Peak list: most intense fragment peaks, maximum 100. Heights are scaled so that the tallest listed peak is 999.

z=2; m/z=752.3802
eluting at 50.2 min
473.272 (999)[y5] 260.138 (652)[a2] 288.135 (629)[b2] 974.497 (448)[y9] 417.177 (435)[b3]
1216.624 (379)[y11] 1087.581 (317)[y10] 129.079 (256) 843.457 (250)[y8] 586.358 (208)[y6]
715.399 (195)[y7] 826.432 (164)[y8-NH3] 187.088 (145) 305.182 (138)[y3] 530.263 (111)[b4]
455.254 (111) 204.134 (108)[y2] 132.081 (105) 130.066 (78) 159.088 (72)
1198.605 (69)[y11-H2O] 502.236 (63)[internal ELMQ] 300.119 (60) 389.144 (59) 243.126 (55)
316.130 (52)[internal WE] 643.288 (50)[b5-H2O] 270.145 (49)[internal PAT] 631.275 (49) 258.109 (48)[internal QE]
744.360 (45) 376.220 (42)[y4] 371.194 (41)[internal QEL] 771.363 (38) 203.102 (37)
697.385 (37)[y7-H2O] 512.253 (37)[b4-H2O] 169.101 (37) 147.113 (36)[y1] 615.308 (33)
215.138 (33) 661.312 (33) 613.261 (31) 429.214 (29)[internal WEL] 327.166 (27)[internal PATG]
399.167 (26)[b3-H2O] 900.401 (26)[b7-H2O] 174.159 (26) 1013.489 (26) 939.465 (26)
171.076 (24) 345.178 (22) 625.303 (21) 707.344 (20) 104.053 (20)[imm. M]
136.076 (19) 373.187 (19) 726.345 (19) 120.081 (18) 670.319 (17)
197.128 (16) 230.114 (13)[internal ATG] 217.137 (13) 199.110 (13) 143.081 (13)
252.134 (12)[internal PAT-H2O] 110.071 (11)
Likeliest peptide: TWELMQELPATGK 99%
PTMs: none
Molecular formula: C67H106N16O21S
Precursor error: +1.3 ppm
Matched intensity: 78%
Cleavages seen: 11 of 12

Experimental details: Digestion protease: trypsin.